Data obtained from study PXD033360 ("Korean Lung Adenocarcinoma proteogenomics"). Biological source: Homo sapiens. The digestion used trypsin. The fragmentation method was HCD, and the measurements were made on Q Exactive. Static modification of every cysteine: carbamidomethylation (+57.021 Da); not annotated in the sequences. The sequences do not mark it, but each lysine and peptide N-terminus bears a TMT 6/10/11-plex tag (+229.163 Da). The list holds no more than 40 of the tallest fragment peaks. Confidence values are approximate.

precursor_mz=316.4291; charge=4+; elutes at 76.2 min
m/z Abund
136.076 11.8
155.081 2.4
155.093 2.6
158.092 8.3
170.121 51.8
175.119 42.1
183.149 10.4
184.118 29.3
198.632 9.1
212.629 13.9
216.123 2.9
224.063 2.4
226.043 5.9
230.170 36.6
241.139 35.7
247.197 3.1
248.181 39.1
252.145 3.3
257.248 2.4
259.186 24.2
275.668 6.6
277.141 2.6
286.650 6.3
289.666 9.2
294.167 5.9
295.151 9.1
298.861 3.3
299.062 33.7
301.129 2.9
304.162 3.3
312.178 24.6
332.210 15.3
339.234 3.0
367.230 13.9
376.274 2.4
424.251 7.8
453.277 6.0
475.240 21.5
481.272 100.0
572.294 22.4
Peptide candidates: {"HGGPLPYHR": "99%"}
Modified residues: only the fixed ones; Chemical formula: C55[13C]4H88N17[15N]O13; Monoisotopic mass: 1261.6883 Da; Precursor mass error: -0.8 ppm; Explained intensity: 65%; Cleavages seen: 8 of 8; Measured neutral mass: 1261.687 Da
Labelled peaks: b3 481.272; y1 175.119; intact tag 230.170; b3^2 241.139; b1^2 184.118; y2 312.178; y4 572.294; y3 475.240; b2^2 212.629; b1 367.230; immonium Y 136.076; b4^2 289.666; y2-NH3 295.151; y1-NH3 158.092; b2 424.251; y4^2 286.650; a3 453.277; y2-H2O 294.167; a1 339.234; internal-YH 301.129; internal-GP 155.081